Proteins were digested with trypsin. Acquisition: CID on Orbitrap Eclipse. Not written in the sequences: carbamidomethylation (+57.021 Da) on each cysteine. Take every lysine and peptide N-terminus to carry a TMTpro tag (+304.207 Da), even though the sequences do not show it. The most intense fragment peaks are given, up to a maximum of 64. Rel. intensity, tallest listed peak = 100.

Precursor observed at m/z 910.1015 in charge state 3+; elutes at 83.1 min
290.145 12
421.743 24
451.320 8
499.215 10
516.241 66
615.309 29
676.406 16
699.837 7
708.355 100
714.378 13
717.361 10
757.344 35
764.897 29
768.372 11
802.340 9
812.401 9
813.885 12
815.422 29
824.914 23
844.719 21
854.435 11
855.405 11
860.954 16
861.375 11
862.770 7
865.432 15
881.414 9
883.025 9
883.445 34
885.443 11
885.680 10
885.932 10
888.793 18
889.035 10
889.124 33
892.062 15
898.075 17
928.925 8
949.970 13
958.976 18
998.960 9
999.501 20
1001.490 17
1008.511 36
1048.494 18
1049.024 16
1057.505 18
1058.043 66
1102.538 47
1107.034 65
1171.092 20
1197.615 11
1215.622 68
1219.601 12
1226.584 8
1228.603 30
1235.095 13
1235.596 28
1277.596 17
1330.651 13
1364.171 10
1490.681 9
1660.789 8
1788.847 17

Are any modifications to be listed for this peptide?
Yes, modified as follows: phosphorylation on S5.

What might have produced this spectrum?
SRQPS[+79.9663]GAGLCDITEGTVVPEDR
Confidence: probable, 95%

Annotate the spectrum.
[(290.145, "y(2)"), (421.743, "b(5)-H3PO4++"), (499.215, "y(4)-NH3"), (516.241, "y(4)"), (615.309, "y(5)"), (676.406, "b(3)"), (699.837, "b(10)++"), (708.355, "b(11)-H3PO4++"), (714.378, "y(6)"), (757.344, "b(11)++"), (764.897, "b(12)-H3PO4++"), (813.885, "b(12)++"), (815.422, "y(7)"), (854.435, "y(8)-H2O"), (928.925, "b(14)++"), (958.976, "b(16)-H3PO4++"), (998.960, "b(16)-H2O++"), (1001.490, "y(9)"), (1008.511, "b(17)-H3PO4++"), (1048.494, "b(17)-H2O++"), (1057.505, "b(17)++"), (1058.043, "b(18)-H3PO4++"), (1102.538, "y(10)"), (1107.034, "b(18)++"), (1171.092, "b(20)-H3PO4++"), (1197.615, "y(11)-H2O"), (1215.622, "y(11)"), (1228.603, "b(21)-H3PO4++"), (1277.596, "b(21)++"), (1330.651, "y(12)"), (1490.681, "y(13)"), (1660.789, "y(15)"), (1788.847, "y(17)")]

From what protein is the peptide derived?
Syntaxin-binding protein 5 (Stxbp5, Q8K400), residues 689 to 710.

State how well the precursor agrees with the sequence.
-1.2 ppm, based on a calculated m/z of 910.1026.